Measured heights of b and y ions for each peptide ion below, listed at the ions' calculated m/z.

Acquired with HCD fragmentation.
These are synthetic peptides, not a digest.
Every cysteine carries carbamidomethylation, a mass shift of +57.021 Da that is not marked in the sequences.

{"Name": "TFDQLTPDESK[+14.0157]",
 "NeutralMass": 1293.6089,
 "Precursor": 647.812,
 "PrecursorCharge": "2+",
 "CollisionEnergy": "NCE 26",
 "ms2": [[161.128, 10, "y_1"], [248.160, 100, "y_2"], [249.123, 390, "b_2"], [364.150, 210, "b_3"], [377.203, 70, "y_3"], [466.240, 30, "y_8²⁺"], [492.209, 190, "b_4"], [523.754, 50, "y_9²⁺"], [589.283, 790, "y_5"], [597.288, 20, "y_10²⁺"], [605.293, 190, "b_5"], [690.330, 1000, "y_6"], [706.341, 80, "b_6"], [803.415, 540, "y_7"], [931.473, 200, "y_8"], [1046.500, 870, "y_9"]]}

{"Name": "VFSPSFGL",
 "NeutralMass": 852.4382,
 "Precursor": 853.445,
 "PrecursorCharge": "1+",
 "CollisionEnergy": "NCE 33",
 "ms2": [[189.123, 60, "y_2"], [247.144, 190, "b_2"], [334.176, 120, "b_3"], [336.192, 310, "y_3"], [423.224, 70, "y_4"], [431.229, 50, "b_4"], [518.261, 50, "b_5"], [520.277, 1000, "y_5"], [607.309, 250, "y_6"], [665.329, 30, "b_6"]]}

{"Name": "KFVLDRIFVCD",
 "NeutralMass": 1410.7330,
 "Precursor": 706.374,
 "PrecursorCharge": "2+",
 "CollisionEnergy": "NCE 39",
 "ms2": [[134.045, 95, "y_1"], [276.171, 167, "b_2"], [294.075, 738, "y_2"], [375.239, 119, "b_3"], [380.229, 71, "b_6²⁺"], [393.144, 48, "y_3"], [488.323, 48, "b_4"], [510.305, 48, "b_8²⁺"], [603.350, 71, "b_5"], [759.451, 191, "b_6"], [809.397, 500, "y_6"], [872.535, 95, "b_7"], [924.424, 381, "y_7"], [1019.604, 191, "b_8"], [1037.508, 738, "y_8"], [1118.672, 95, "b_9"], [1136.577, 1000, "y_9"], [1283.645, 619, "y_10"]]}